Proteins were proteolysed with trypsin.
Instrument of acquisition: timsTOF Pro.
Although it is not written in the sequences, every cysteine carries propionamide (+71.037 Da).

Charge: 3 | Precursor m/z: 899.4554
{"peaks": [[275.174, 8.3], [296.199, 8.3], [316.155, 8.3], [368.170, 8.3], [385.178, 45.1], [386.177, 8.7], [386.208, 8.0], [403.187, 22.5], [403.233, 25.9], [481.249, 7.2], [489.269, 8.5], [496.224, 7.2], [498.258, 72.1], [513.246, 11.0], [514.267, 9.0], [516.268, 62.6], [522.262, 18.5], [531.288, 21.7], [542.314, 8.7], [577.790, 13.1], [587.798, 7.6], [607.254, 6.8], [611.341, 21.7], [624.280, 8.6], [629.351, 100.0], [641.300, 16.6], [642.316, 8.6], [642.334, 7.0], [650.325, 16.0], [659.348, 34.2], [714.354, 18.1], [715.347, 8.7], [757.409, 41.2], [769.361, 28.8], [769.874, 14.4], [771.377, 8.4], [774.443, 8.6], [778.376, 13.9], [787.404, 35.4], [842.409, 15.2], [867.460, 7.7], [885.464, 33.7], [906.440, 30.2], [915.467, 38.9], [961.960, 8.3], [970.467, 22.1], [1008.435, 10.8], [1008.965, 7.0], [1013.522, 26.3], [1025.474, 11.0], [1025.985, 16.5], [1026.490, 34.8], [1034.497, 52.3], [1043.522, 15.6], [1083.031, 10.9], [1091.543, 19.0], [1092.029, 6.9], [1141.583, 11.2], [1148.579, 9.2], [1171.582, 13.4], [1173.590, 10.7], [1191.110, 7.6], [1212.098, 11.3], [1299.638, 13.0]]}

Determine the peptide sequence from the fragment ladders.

Given a precursor m/z of 899.4554 and a charge of 3+, the neutral mass equals 2695.344 Da.

y series read C-terminus first; origin at water plus a proton (19.018):
y2 275.174: +256.156 = perhaps K + Q (order unknown)
y3 403.233: +128.059 = Q
y4 531.288: +128.055 = Q
y5 659.348: +128.060 = Q
y6 787.404: +128.056 = Q
y7 915.467: +128.063 = Q
y8 1043.522: +128.055 = Q
y9 1171.582: +128.060 = Q
y10 1299.638: +128.056 = Q
From: last y ion; to: whole peptide (MH+); difference: 1396.71 = an unread stretch

b series | from N-terminus | start H+ (1.007):
b? 316.155: +315.148 = an unread stretch
b? 403.187: +87.032 = S
b? 516.268: +113.081 = L/I
b? 629.351: +113.083 = L/I
b? 757.409: +128.058 = Q
b? 885.464: +128.055 = Q
b? 1013.522: +128.058 = Q
b? 1141.583: +128.061 = Q

Across the two ladders, b 1141.583 to the complement of y 1299.638: 256.14 = perhaps K + Q (order unknown)

What the steps support is {315.148}SLLQQQQ{256.14}QQQQQQQQ{256.156}; they leave the rest open. I and L are not distinguished.

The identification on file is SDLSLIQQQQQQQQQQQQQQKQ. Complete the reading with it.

SDL accounts for the 315.148 gap (calc. 315.143).
QQ accounts for the 256.14 gap (calc. 256.117).
KQ accounts for the 256.156 gap (calc. 256.154).
Its calculated mass is 2695.327 Da, and the precursor gives 2695.344.

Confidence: 0.99
What each peak is: y2 (275.174), b3 (316.155), b4-H2O (385.178), y3-NH3 (386.208), b4 (403.187), y3 (403.233), b5-H2O (498.258), y4-NH3 (514.267), b5 (516.268), y8^2 (522.262), y4 (531.288), y9-NH3^2 (577.790), b6-H2O (611.341), b6 (629.351), y5-NH3 (642.316), y10^2 (650.325), y5 (659.348), y11^2 (714.354), b7 (757.409), y12-NH3^2 (769.874), y12^2 (778.376), y6 (787.404), y13^2 (842.409), b8-H2O (867.460), b8 (885.464), y14^2 (906.440), y7 (915.467), y15-NH3^2 (961.960), y15^2 (970.467), b9 (1013.522), y16-NH3^2 (1025.985), y8-NH3 (1026.490), y16^2 (1034.497), y8 (1043.522), b10 (1141.583), y9 (1171.582), y19^2 (1191.110), y10 (1299.638)